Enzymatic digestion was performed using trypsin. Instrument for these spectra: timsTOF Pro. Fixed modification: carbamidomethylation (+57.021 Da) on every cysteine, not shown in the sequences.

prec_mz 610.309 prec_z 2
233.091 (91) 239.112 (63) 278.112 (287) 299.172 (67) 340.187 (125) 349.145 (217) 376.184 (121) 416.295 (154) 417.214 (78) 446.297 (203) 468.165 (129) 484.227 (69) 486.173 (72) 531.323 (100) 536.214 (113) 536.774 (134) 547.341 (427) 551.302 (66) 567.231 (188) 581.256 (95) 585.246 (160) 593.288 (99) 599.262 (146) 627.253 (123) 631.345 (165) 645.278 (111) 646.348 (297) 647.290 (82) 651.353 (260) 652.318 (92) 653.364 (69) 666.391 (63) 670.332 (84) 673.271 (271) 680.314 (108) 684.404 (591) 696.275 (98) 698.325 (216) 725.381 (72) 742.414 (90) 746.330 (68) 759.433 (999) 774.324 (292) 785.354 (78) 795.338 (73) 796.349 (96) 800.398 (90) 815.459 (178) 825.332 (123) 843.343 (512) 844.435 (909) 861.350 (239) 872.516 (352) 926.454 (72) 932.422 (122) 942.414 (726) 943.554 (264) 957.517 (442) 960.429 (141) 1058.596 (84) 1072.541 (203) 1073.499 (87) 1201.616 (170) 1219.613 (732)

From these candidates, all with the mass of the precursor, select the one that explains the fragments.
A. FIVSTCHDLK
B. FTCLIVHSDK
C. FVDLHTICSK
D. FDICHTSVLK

D = FDICHTSVLK.

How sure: 0.99
Peak assignments:
- 239.112: int HT
- 376.184: b3
- 446.297: y4
- 486.173: int CHTS
- 536.214: b4
- 536.774: y9^2+
- 547.341: y5
- 645.278: a5
- 666.391: y6-H2O
- 673.271: b5
- 684.404: y6
- 746.330: a6
- 774.324: b6
- 843.343: b7-H2O
- 844.435: y7
- 861.350: b7
- 932.422: a8
- 942.414: b8-H2O
- 957.517: y8
- 960.429: b8
- 1072.541: y9
- 1073.499: b9
- 1219.613: prec